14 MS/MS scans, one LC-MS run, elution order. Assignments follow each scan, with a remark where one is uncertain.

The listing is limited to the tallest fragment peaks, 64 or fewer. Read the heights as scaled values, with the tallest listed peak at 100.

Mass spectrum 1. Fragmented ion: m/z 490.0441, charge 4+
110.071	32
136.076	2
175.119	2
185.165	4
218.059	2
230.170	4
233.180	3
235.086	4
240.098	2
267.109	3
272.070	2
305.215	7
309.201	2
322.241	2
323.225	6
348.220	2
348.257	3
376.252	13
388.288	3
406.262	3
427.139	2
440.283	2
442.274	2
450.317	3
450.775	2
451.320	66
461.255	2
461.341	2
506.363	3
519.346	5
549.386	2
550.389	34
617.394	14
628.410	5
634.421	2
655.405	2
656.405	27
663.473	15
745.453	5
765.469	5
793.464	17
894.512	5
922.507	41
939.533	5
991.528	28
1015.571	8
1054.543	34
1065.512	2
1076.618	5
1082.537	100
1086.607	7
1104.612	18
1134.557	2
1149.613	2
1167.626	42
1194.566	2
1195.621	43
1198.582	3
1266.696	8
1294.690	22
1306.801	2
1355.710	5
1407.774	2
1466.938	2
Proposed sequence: [+304.2071]-TLHHEC[+57.0215]IVLVK[+304.2071] (near certain, 99%)
Molecular formula: C76[13C]14H151N19[15N]4O22S; Protein's organism: Rattus norvegicus; Measured neutral mass: 1956.147 Da
Peak annotations:
* 110.071 = imm H
* 267.109 = int HE
* 305.215 = intact tag
* 406.262 = b1
* 427.139 = int HEC[+57.0215]
* 451.320 = y1
* 519.346 = b2
* 550.389 = y2
* 628.410 = a3
* 656.405 = b3
* 663.473 = y3
* 765.469 = a4
* 793.464 = b4
* 894.512 = a5
* 922.507 = b5
* 1054.543 = a6
* 1082.537 = b6
* 1167.626 = a7
* 1195.621 = b7
* 1266.696 = a8
* 1294.690 = b8
* 1407.774 = b9

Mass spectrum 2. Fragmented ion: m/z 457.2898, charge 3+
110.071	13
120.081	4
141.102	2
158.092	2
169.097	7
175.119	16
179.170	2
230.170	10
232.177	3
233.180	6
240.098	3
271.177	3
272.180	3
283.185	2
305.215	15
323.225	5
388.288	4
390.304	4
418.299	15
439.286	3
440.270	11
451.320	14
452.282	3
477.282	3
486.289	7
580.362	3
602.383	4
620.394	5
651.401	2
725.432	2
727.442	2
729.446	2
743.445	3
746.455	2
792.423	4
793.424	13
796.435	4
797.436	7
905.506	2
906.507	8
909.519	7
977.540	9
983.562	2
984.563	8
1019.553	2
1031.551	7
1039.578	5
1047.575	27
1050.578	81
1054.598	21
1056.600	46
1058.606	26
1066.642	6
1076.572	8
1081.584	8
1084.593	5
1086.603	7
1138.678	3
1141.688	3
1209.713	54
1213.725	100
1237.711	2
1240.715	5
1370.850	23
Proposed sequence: [+304.2071]-LTTVAEK[+304.2071] (very likely, 90%)
Molecular formula: C49[13C]14H110N10[15N]4O18; Protein's organism: Rattus norvegicus; Measured neutral mass: 1368.848 Da
Peak annotations:
* 305.215 = intact tag
* 390.304 = a1
* 418.299 = b1
* 451.320 = y1
* 580.362 = y2
* 602.383 = b3-H2O
* 620.394 = b3
* 651.401 = y3

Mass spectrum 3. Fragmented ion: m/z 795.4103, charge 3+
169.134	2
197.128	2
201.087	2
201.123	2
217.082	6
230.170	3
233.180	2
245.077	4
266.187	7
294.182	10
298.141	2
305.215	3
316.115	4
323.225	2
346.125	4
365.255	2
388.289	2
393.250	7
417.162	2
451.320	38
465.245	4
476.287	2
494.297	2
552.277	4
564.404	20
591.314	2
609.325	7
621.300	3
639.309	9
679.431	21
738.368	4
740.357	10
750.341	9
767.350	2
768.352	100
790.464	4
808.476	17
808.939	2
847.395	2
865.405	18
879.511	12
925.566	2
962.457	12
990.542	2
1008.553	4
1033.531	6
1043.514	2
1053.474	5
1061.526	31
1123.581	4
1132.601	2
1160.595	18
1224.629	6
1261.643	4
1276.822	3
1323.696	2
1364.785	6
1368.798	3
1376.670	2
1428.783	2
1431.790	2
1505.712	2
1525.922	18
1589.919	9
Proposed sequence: [+304.2071]-C[+57.0215]SSEPPVVTDEAEDLK[+304.2071] (near certain, 99%)
Molecular formula: C89[13C]14H168N20[15N]4O37S; Measured neutral mass: 2383.209 Da
Peak annotations:
* 169.134 = int PV-CO
* 197.128 = int PV
* 201.087 = int EA
* 201.123 = int VT
* 217.082 = int SE
* 245.077 = int DE
* 294.182 = int PPV
* 305.215 = intact tag
* 316.115 = int DEA
* 346.125 = int TDE
* 393.250 = int PPVV
* 417.162 = int TDEA
* 451.320 = y1
* 465.245 = b1
* 494.297 = int PPVVT
* 552.277 = b2
* 564.404 = y2
* 609.325 = int PPVVTD
* 621.300 = b3-H2O
* 639.309 = b3
* 679.431 = y3
* 740.357 = a4
* 750.341 = b4-H2O
* 768.352 = b4
* 790.464 = y4-H2O
* 808.476 = y4
* 808.939 = y12++
* 847.395 = b5-H2O
* 865.405 = b5
* 879.511 = y5
* 962.457 = b6
* 990.542 = y6-H2O
* 1008.553 = y6
* 1033.531 = a7
* 1043.514 = b7-H2O
* 1061.526 = b7
* 1123.581 = y7
* 1132.601 = a8
* 1160.595 = b8
* 1224.629 = y8
* 1261.643 = b9
* 1323.696 = y9
* 1376.670 = b10
* 1505.712 = b11

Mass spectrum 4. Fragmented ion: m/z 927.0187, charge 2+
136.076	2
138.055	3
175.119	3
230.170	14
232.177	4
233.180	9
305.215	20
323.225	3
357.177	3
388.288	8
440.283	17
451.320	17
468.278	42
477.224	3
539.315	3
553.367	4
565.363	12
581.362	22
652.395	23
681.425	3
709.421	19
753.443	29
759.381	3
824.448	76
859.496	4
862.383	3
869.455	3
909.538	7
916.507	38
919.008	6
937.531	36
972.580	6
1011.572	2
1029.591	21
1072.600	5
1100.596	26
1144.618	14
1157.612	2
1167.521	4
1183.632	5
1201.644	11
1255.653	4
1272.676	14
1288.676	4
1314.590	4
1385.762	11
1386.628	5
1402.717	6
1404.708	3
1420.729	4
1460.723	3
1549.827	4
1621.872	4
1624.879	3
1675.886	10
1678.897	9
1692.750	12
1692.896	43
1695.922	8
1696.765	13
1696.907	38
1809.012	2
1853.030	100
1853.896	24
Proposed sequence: [+304.2071]-YLQDIYTSNK[+304.2071] (near certain, 99%)
Molecular formula: C72[13C]14H135N15[15N]4O25; Protein's organism: Rattus norvegicus; Measured neutral mass: 1852.023 Da
Peak annotations:
* 136.076 = imm Y
* 305.215 = intact tag
* 357.177 = int LQD
* 440.283 = a1
* 451.320 = y1
* 468.278 = b1
* 553.367 = a2
* 565.363 = y2
* 581.362 = b2
* 652.395 = y3
* 681.425 = a3
* 709.421 = b3
* 753.443 = y4
* 824.448 = b4
* 909.538 = a5
* 916.507 = y5
* 937.531 = b5
* 1011.572 = y6-H2O
* 1029.591 = y6
* 1072.600 = a6
* 1100.596 = b6
* 1144.618 = y7
* 1183.632 = b7-H2O
* 1201.644 = b7
* 1255.653 = y8-NH3
* 1272.676 = y8
* 1288.676 = b8
* 1385.762 = y9
* 1402.717 = b9
* 1853.030 = precursor

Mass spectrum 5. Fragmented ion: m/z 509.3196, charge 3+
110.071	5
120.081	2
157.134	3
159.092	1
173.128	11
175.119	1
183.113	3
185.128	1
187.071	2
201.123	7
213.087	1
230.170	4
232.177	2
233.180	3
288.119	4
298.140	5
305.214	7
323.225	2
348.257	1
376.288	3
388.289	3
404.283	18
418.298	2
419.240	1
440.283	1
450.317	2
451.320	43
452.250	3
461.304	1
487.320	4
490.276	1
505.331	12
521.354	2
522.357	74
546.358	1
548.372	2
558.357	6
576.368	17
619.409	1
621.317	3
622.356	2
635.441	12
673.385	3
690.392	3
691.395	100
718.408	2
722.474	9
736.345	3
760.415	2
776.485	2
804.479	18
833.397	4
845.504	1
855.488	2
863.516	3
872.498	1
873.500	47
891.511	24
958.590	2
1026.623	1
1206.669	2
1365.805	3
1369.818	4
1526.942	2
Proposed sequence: [+304.2071]-VTADLSLAK[+304.2071] (toss-up, 60%); or [+304.2071]-VTADISLAK[+304.2071] (toss-up, 40%)
These differ only by I and L, which have the same mass.
Measured neutral mass: 1524.937 Da
Peak annotations under the best match:
* 157.134 = int LA-CO
* 173.128 = int LS-CO
* 183.113 = int LS-H2O
* 185.128 = int LA
* 187.071 = int AD
* 201.123 = int LS
* 288.119 = int TAD
* 305.214 = intact tag
* 376.288 = a1
* 404.283 = b1
* 451.320 = y1
* 487.320 = b2-H2O
* 505.331 = b2
* 522.357 = y2
* 548.372 = a3
* 558.357 = b3-H2O
* 576.368 = b3
* 635.441 = y3
* 673.385 = b4-H2O
* 691.395 = b4
* 722.474 = y4
* 776.485 = a5
* 804.479 = b5
* 863.516 = a6
* 873.500 = b6-H2O
* 891.511 = b6

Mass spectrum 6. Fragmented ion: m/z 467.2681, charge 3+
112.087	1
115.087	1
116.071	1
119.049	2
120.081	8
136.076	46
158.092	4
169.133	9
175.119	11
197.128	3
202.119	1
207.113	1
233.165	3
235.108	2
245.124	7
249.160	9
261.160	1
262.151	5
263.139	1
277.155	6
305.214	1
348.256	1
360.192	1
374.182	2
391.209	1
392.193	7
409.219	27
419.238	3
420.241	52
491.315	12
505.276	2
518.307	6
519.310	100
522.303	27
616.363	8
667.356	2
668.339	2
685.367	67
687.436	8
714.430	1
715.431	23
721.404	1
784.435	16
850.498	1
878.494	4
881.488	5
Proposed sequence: [+304.2071]-DVPVYLFSR (near certain, 99%)
Molecular formula: C60[13C]7H103N13[15N]2O17; Protein's organism: Rattus norvegicus; Measured neutral mass: 1398.782 Da
Peak annotations:
* 112.087 = imm R-NH3
* 120.081 = imm F
* 136.076 = imm Y
* 158.092 = y1-NH3
* 169.133 = int VP-CO
* 175.119 = y1
* 197.128 = int VP
* 207.113 = int FS-CO
* 233.165 = int LF-CO
* 235.108 = int FS
* 245.124 = y2-NH3
* 249.160 = int YL-CO
* 261.160 = int LF
* 262.151 = y2
* 263.139 = int VY
* 277.155 = int YL
* 305.214 = intact tag
* 360.192 = int PVY
* 391.209 = y3-H2O
* 392.193 = y3-NH3
* 409.219 = y3
* 420.241 = b1
* 491.315 = a2
* 505.276 = y4-NH3
* 519.310 = b2
* 522.303 = y4
* 616.363 = b3
* 667.356 = y5-H2O
* 668.339 = y5-NH3
* 685.367 = y5
* 687.436 = a4
* 715.431 = b4
* 784.435 = y6
* 850.498 = a5
* 878.494 = b5
* 881.488 = y7

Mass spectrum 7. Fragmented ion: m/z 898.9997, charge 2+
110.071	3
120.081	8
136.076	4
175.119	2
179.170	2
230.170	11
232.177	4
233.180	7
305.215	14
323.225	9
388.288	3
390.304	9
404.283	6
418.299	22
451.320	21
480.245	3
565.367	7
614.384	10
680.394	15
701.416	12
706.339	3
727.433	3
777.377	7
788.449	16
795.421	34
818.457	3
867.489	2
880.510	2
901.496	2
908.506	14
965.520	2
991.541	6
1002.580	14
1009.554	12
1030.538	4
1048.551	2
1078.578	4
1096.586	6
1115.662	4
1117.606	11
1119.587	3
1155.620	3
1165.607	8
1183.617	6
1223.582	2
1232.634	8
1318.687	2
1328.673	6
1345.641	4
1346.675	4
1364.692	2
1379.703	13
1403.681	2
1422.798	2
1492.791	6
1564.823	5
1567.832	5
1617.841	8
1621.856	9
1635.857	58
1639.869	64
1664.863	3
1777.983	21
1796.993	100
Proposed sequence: [+304.2071]-LFDDLTSSYK[+304.2071] (near certain, 99%)
Molecular formula: C70[13C]14H131N13[15N]4O25; Protein's organism: Rattus norvegicus; Measured neutral mass: 1795.985 Da
Peak annotations:
* 120.081 = imm F
* 136.076 = imm Y
* 305.215 = intact tag
* 390.304 = a1
* 418.299 = b1
* 451.320 = y1
* 565.367 = b2
* 614.384 = y2
* 680.394 = b3
* 701.416 = y3
* 788.449 = y4
* 795.421 = b4
* 880.510 = a5
* 908.506 = b5
* 991.541 = b6-H2O
* 1002.580 = y6
* 1009.554 = b6
* 1078.578 = b7-H2O
* 1096.586 = b7
* 1117.606 = y7
* 1155.620 = a8
* 1165.607 = b8-H2O
* 1183.617 = b8
* 1232.634 = y8
* 1318.687 = a9
* 1328.673 = b9-H2O
* 1346.675 = b9
* 1379.703 = y9
* 1796.993 = precursor

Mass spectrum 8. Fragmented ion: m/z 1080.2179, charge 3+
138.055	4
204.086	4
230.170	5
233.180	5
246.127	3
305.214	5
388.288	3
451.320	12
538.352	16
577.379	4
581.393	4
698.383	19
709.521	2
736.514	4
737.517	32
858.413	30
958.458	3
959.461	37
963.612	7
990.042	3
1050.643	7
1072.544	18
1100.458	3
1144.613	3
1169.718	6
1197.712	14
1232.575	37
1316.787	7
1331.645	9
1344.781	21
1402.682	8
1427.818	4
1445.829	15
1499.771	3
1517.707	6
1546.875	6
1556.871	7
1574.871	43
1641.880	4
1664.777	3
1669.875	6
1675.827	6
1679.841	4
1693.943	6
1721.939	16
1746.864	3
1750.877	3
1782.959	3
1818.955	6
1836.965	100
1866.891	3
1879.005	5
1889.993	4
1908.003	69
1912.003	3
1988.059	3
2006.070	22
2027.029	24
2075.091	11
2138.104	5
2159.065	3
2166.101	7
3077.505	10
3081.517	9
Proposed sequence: [+304.2071]-K[+304.2071]PESFFTEFDAVC[+57.0215]LTC[+57.0215]C[+57.0215]SK[+304.2071] (near certain, 99%)
Molecular formula: C125[13C]21H227N27[15N]6O42S3; Measured neutral mass: 3237.632 Da
Peak annotations:
* 305.214 = intact tag
* 451.320 = y1
* 538.352 = y2
* 698.383 = y3
* 709.521 = a1
* 737.517 = b1
* 858.413 = y4
* 959.461 = y5
* 963.612 = b3
* 1050.643 = b4
* 1072.544 = y6
* 1169.718 = a5
* 1197.712 = b5
* 1232.575 = y7
* 1316.787 = a6
* 1331.645 = y8
* 1344.781 = b6
* 1402.682 = y9
* 1427.818 = b7-H2O
* 1445.829 = b7
* 1517.707 = y10
* 1546.875 = a8
* 1556.871 = b8-H2O
* 1574.871 = b8
* 1664.777 = y11
* 1693.943 = a9
* 1721.939 = b9
* 1818.955 = b10-H2O
* 1836.965 = b10
* 1889.993 = b11-H2O
* 1908.003 = b11

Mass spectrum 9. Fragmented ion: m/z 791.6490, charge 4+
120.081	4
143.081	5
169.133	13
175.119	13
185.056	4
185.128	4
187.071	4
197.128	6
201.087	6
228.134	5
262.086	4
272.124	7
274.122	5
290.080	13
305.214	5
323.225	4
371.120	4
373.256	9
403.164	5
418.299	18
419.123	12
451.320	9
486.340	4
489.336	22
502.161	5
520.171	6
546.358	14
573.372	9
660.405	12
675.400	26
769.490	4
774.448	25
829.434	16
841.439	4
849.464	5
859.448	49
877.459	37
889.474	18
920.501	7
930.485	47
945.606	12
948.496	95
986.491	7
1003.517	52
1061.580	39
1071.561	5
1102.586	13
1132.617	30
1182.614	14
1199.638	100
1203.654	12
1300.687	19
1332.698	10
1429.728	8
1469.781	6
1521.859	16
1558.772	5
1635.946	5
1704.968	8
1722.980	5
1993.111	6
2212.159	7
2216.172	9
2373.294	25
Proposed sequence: [+304.2071]-LAGEDSALAAEIC[+57.0215]EETPVNDNSSIVVR (near certain, 99%)
Molecular formula: C126[13C]7H220N34[15N]2O50S; Protein's organism: Rattus norvegicus; Measured neutral mass: 3162.567 Da
Peak annotations:
* 143.081 = int AA
* 169.133 = int PV-CO
* 175.119 = y1
* 185.128 = int AL
* 187.071 = int GE
* 197.128 = int PV
* 201.087 = int AE
* 262.086 = int C[+57.0215]E-CO
* 272.124 = int AAE
* 274.122 = int IC[+57.0215]
* 290.080 = int C[+57.0215]E
* 305.214 = intact tag
* 373.256 = y3
* 403.164 = int EIC[+57.0215]
* 418.299 = b1
* 419.123 = int C[+57.0215]EE
* 486.340 = y4
* 489.336 = b2
* 520.171 = int C[+57.0215]EET
* 546.358 = b3
* 573.372 = y5
* 660.405 = y6
* 675.400 = b4
* 774.448 = y7
* 849.464 = a6
* 859.448 = b6-H2O
* 877.459 = b6
* 889.474 = y8
* 920.501 = a7
* 930.485 = b7-H2O
* 948.496 = b7
* 986.491 = y9-NH3
* 1003.517 = y9
* 1061.580 = b8
* 1102.586 = y10
* 1132.617 = b9
* 1182.614 = y11-NH3
* 1199.638 = y11
* 1203.654 = b10
* 1300.687 = y12
* 1332.698 = b11
* 1429.728 = y13
* 1558.772 = y14

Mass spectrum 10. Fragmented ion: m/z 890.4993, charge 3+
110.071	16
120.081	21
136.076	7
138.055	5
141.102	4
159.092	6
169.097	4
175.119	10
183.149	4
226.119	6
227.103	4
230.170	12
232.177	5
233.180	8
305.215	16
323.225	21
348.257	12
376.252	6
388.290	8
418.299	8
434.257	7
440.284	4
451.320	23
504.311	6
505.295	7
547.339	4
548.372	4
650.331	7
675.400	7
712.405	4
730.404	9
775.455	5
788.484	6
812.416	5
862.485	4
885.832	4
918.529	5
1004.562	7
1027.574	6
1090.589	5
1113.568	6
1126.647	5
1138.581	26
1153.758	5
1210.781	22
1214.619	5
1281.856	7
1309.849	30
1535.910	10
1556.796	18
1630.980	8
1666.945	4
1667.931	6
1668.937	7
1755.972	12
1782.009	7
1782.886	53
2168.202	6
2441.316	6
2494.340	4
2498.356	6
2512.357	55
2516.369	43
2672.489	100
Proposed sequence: [+304.2071]-AELGLESPK[+304.2071]PVESFASMLR (very likely, 90%)
Molecular formula: C107[13C]14H199N25[15N]4O35S; Protein's organism: Rattus norvegicus; Measured neutral mass: 2668.476 Da
Peak annotations:
* 120.081 = imm F
* 175.119 = y1
* 305.215 = intact tag
* 348.257 = a1
* 376.252 = b1
* 505.295 = b2
* 675.400 = b4
* 788.484 = b5
* 1004.562 = b7
* 1630.980 = b10

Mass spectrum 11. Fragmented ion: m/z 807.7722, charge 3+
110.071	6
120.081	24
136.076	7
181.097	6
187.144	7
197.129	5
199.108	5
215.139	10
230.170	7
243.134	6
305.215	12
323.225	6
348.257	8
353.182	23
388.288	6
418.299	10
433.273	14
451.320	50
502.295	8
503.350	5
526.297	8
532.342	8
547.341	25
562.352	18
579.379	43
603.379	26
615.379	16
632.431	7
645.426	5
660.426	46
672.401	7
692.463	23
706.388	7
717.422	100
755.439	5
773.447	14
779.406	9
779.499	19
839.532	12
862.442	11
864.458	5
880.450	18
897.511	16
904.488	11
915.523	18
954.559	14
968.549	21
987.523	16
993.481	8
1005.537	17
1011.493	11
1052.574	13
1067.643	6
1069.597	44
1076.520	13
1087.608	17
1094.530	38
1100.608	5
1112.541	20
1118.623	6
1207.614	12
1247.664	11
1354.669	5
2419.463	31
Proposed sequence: [+304.2071]-QC[+57.0215]IGTM[+15.9949]TIEIDFLQK[+304.2071] (near certain, 99%)
Molecular formula: C94[13C]14H179N21[15N]4O32S2; Measured neutral mass: 2420.295 Da
Peak annotations:
* 120.081 = imm F
* 305.215 = intact tag
* 433.273 = b1
* 451.320 = y1
* 562.352 = y2-NH3
* 579.379 = y2
* 692.463 = y3
* 706.388 = b3
* 839.532 = y4
* 864.458 = b5
* 954.559 = y5
* 993.481 = b6-H2O
* 1011.493 = b6
* 1067.643 = y6
* 1094.530 = b7-H2O
* 1112.541 = b7
* 1207.614 = b8-H2O
* 1354.669 = b9

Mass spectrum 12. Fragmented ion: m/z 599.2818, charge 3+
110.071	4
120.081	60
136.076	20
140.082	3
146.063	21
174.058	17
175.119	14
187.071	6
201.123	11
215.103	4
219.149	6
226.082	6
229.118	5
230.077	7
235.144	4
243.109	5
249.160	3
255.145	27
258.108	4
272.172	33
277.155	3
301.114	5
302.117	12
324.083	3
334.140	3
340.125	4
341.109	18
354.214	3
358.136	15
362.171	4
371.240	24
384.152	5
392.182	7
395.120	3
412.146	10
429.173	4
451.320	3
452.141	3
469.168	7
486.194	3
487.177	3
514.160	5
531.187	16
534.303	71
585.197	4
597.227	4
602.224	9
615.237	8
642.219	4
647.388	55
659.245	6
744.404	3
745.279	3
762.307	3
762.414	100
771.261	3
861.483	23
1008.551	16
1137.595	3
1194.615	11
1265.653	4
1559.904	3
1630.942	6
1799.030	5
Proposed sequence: [+42.0106]-MQNDAGEFVDLYVPR (near certain, 99%)
Molecular formula: C79H118N20O26S; Measured neutral mass: 1794.824 Da
Peak annotations:
* 120.081 = imm F
* 136.076 = imm Y
* 146.063 = a1
* 174.058 = b1
* 175.119 = y1
* 187.071 = int DA
* 201.123 = int DL-CO
* 215.103 = int VD
* 229.118 = int DL
* 230.077 = int ND
* 243.109 = int QN
* 249.160 = int LY-CO
* 255.145 = y2-NH3
* 258.108 = int AGE
* 272.172 = y2
* 277.155 = int LY
* 301.114 = int NDA
* 302.117 = b2
* 334.140 = int GEF
* 354.214 = y3-NH3
* 358.136 = int QND
* 362.171 = int FVD
* 371.240 = y3
* 392.182 = int DLY
* 429.173 = int QNDA
* 514.160 = b4-NH3
* 531.187 = b4
* 534.303 = y4
* 585.197 = b5-NH3
* 602.224 = b5
* 642.219 = b6-NH3
* 647.388 = y5
* 659.245 = b6
* 744.404 = y6-H2O
* 762.414 = y6
* 771.261 = b7-NH3
* 861.483 = y7
* 1008.551 = y8
* 1137.595 = y9
* 1194.615 = y10
* 1265.653 = y11

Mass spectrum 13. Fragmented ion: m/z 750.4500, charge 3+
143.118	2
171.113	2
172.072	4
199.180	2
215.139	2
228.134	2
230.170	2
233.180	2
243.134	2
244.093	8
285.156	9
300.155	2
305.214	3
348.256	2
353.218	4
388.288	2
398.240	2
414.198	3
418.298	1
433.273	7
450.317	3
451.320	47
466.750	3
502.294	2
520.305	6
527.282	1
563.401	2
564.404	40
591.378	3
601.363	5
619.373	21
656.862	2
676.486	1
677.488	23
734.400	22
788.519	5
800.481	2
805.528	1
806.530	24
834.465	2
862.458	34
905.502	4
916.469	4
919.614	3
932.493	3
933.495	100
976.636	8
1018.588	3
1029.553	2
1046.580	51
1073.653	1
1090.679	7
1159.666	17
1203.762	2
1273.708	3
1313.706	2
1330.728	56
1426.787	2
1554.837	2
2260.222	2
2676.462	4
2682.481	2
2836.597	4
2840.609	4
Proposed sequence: [+304.2071]-QSVDQALLNGLELLK[+304.2071] (near certain, 99%)
Molecular formula: C88[13C]14H175N21[15N]4O30; Measured neutral mass: 2248.328 Da
Peak annotations:
* 143.118 = int GL-CO
* 171.113 = int GL
* 172.072 = int NG
* 215.139 = int LE-CO
* 228.134 = int LN
* 243.134 = int LE
* 244.093 = int DQ
* 285.156 = int LNG
* 300.155 = int GLE
* 305.214 = intact tag
* 398.240 = int LLNG
* 414.198 = int VDQA
* 433.273 = b1
* 451.320 = y1
* 502.294 = b2-H2O
* 520.305 = b2
* 564.404 = y2
* 591.378 = a3
* 601.363 = b3-H2O
* 619.373 = b3
* 677.488 = y3
* 734.400 = b4
* 788.519 = y4-H2O
* 806.530 = y4
* 834.465 = a5
* 862.458 = b5
* 905.502 = a6
* 916.469 = b6-NH3
* 919.614 = y5
* 933.495 = b6
* 976.636 = y6
* 1018.588 = a7
* 1029.553 = b7-NH3
* 1046.580 = b7
* 1073.653 = y7-NH3
* 1090.679 = y7
* 1159.666 = b8
* 1203.762 = y8
* 1273.708 = b9
* 1313.706 = b10-NH3
* 1330.728 = b10
* 1426.787 = b11-NH3
* 1554.837 = b12-H2O

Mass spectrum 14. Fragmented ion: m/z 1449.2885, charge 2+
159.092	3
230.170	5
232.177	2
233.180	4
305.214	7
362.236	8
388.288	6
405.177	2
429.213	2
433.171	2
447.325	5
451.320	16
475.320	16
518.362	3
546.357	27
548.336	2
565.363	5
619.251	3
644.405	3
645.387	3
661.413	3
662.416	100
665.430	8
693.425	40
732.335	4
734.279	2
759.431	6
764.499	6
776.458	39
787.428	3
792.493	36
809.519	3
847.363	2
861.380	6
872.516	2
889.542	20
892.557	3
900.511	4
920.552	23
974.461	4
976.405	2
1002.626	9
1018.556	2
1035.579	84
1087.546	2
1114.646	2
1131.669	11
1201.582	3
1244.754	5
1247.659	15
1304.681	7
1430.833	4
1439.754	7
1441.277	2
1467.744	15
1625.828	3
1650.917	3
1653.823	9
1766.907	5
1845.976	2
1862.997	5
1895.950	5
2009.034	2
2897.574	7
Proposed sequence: [+304.2071]-GLAFVQDPDGYWIEILNPNK[+304.2071] (near certain, 99%)
Molecular formula: C123[13C]14H207N27[15N]4O37; Protein's organism: Rattus norvegicus; Measured neutral mass: 2896.562 Da
Peak annotations:
* 159.092 = imm W
* 305.214 = intact tag
* 362.236 = b1
* 429.213 = int WIE
* 433.171 = int PDGY
* 447.325 = a2
* 451.320 = y1
* 475.320 = b2
* 518.362 = a3
* 546.357 = b3
* 548.336 = y2-NH3
* 565.363 = y2
* 619.251 = int PDGYW
* 644.405 = y3-H2O
* 645.387 = y3-NH3
* 662.416 = y3
* 665.430 = a4
* 693.425 = b4
* 732.335 = int PDGYWI
* 759.431 = y4-NH3
* 764.499 = a5
* 776.458 = y4
* 792.493 = b5
* 872.516 = y5-NH3
* 889.542 = y5
* 892.557 = a6
* 920.552 = b6
* 1002.626 = y6
* 1018.556 = b7-NH3
* 1035.579 = b7
* 1114.646 = y7-NH3
* 1131.669 = y7
* 1244.754 = y8
* 1247.659 = b9
* 1304.681 = b10
* 1430.833 = y9
* 1439.754 = a11
* 1467.744 = b11
* 1625.828 = a12
* 1650.917 = y11
* 1653.823 = b12
* 1766.907 = b13
* 1845.976 = y13-NH3
* 1862.997 = y13
* 1895.950 = b14
* 2009.034 = b15
* 2897.574 = precursor

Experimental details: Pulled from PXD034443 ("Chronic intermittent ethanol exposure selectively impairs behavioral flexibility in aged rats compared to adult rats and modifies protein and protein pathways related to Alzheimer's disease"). The sample originates from Rattus norvegicus. The sample: material: hippocampus; time: aged (70 weeks old at start); tmt mix: ethanol gavage and water gavage rats; fraction: 9. Proteins were proteolysed with trypsin. Measured on Q Exactive HF.